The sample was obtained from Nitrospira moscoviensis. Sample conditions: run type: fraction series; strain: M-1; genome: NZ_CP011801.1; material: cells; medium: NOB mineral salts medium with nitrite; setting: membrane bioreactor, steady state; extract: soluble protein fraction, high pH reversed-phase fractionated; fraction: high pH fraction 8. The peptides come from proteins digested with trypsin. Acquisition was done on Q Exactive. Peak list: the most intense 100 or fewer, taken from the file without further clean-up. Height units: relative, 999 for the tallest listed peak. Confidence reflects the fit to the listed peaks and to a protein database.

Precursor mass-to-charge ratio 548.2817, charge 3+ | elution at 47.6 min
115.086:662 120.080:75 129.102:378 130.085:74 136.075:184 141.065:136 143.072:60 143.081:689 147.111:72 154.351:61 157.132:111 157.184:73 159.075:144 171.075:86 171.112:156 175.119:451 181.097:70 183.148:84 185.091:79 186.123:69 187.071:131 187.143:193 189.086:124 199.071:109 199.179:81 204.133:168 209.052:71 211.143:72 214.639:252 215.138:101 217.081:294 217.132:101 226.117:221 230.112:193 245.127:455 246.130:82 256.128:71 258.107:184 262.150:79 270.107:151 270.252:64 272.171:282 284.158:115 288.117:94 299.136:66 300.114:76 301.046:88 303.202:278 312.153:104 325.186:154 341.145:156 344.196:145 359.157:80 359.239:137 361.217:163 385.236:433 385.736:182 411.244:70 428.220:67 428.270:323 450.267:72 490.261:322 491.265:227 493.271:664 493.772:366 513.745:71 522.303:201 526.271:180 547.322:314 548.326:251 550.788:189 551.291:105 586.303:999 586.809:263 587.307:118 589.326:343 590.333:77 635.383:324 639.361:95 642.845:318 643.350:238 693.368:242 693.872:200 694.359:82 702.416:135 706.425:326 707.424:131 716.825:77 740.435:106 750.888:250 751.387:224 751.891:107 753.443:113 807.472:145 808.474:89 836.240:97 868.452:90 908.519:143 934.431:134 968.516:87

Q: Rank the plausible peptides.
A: AADTIADTDLIDRPR [very high]

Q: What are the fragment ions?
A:
m/z 175.119: y1+
m/z 272.171: y2+
m/z 428.270: y3+
m/z 214.639: y3++
m/z 385.236: y6++
m/z 493.271: y8++
m/z 550.788: y9++
m/z 586.303: y10++
m/z 642.845: y11++
m/z 693.368: y12++
m/z 750.888: y13++
m/z 143.081: b2+
m/z 258.107: b3+
m/z 359.157: b4+
m/z 411.244: y3-NH3+
m/z 526.271: y4-NH3+
m/z 639.361: y5-NH3+
m/z 968.516: y8-NH3+
m/z 341.145: b4-H2O+
m/z 115.086: a2+
m/z 230.112: a3+
m/z 159.075: internal AD-CO
m/z 187.071: internal AD
m/z 187.143: internal TI-CO
m/z 189.086: internal DT-CO
m/z 199.071: internal DT-H2O
m/z 215.138: internal TI
m/z 217.081: internal DT
m/z 270.107: internal ADT-H2O
m/z 288.117: internal ADT
m/z 385.736: y6++ isotope
m/z 493.772: y8++ isotope
m/z 551.291: y9++ isotope
m/z 586.809: y10++ isotope
m/z 587.307: y10++ 2nd isotope
m/z 643.350: y11++ isotope
m/z 693.872: y12++ isotope
m/z 751.387: y13++ isotope
m/z 751.891: y13++ 2nd isotope

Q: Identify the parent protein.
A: Farnesyl-diphosphate farnesyltransferase (NITMOv2_1134, A0A0K2G9E9), residues 52 to 66.

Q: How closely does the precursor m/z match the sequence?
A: Computed m/z 548.2847, giving -5.4 ppm error.